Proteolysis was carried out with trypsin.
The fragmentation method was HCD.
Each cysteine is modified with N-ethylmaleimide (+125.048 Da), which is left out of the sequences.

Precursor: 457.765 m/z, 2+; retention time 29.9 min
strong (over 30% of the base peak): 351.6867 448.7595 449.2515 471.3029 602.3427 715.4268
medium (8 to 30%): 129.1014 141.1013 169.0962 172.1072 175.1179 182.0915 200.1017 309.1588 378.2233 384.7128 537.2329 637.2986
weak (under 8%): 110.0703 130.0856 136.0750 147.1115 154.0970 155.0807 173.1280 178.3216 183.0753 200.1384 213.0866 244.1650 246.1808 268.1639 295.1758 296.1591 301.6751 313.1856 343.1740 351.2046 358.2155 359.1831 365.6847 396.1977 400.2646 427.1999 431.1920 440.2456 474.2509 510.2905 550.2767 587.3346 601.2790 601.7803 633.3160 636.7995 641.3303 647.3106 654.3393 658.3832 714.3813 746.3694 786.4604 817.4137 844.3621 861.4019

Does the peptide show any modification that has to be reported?
No, none.

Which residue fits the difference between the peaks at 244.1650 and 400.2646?
With a residue mass of 156.1011, arginine (R) matches the gap of 156.0996.

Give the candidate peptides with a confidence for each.
QAIMARPK
Est. probability: 99%

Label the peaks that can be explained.
147.1115 [y(1)] | 244.1650 [y(2)] | 400.2646 [y(3)] | 471.3029 [y(4)] | 602.3427 [y(5)] | 301.6751 [y(5)^2+] | 715.4268 [y(6)] | 358.2155 [y(6)^2+] | 786.4604 [y(7)] | 200.1017 [b(2)] | 313.1856 [b(3)] | 384.7128 [b(7)^2+] | 129.1014 [y(1)-H2O] | 130.0856 [y(1)-NH3] | 182.0915 [b(2)-H2O] | 183.0753 [b(2)-NH3] | 295.1758 [b(3)-H2O] | 296.1591 [b(3)-NH3] | 427.1999 [b(4)-NH3] | 654.3393 [b(6)-NH3] | 172.1072 [a(2)] | 448.7595 [precursor-H2O^2+] | 449.2515 [precursor-NH3^2+] | 359.1831 [int. MAR]

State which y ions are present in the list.
y1, y2, y3, y4, y5, y6 and y7.

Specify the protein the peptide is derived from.
RHTO0S08e01244g1_1 (RHTO0S_08e01244g, A0A061B6H3, Rhodotorula toruloides), residues 865 to 872; number of other genes with the same peptide: 2.

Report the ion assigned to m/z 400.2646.
m/z 400.2646, ion y(3), the last 3 residues (RPK), charge 1+.